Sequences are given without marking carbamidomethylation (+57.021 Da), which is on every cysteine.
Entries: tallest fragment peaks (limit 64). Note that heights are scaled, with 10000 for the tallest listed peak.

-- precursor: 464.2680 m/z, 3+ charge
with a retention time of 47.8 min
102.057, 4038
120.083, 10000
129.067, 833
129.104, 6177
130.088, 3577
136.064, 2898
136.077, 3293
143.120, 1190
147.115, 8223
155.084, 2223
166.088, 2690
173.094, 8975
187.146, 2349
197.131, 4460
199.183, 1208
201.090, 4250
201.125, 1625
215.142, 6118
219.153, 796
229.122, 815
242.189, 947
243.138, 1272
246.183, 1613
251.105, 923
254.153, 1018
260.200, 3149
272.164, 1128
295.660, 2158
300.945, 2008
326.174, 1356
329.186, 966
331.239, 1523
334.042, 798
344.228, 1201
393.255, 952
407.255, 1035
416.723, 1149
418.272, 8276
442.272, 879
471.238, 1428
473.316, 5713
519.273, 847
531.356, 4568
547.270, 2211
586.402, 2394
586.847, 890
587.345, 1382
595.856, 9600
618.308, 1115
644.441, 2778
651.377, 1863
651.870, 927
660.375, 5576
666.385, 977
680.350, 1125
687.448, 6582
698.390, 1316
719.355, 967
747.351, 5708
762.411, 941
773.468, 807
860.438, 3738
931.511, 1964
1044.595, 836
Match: AENRFELISAIK, probability 0.99
PTMs: none | Elemental formula: C62H103N17O19 | Calculated monoisotopic mass: 1389.7616 Da | Precursor error: +14.8 ppm | Intensity explained: 65% | Bond coverage: 10 of 11 | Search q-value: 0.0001 | Protein match: D-alanine--D-alanine ligase (ddl, A0AAW9JSS1) | Precursor neutral mass: 1389.782 Da | Order not fixed by the main ion series: N3-R4
Interpreted peaks: 102.057 -> imm E; 120.083 -> imm F; 129.104 -> y1-18; 130.088 -> y1-17; 147.115 -> y1; 173.094 -> a2; 201.090 -> b2; 201.125 -> y4-17^2; 215.142 -> int. EL-28; 242.189 -> y2-18; 243.138 -> int. EL; 254.153 -> int. ISA-18; 260.200 -> y2; 272.164 -> int. ISA; 331.239 -> y3; 418.272 -> y4; 471.238 -> b4; 531.356 -> y5; 547.270 -> int. ENRF; 586.847 -> y10-18^2; 587.345 -> y10-17^2; 595.856 -> y10^2; 618.308 -> b5; 644.441 -> y6; 651.377 -> y11-18^2; 651.870 -> y11-17^2; 660.375 -> y11^2; 719.355 -> a6; 747.351 -> b6; 860.438 -> b7

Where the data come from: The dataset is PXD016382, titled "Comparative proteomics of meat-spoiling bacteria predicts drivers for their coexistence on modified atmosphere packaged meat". Conditions of this sample: material: bacterial cells; medium: meat simulation medium; time: exponential growth phase. Peptides were produced with trypsin as the protease. Instrument: Q Exactive HF-X, HCD.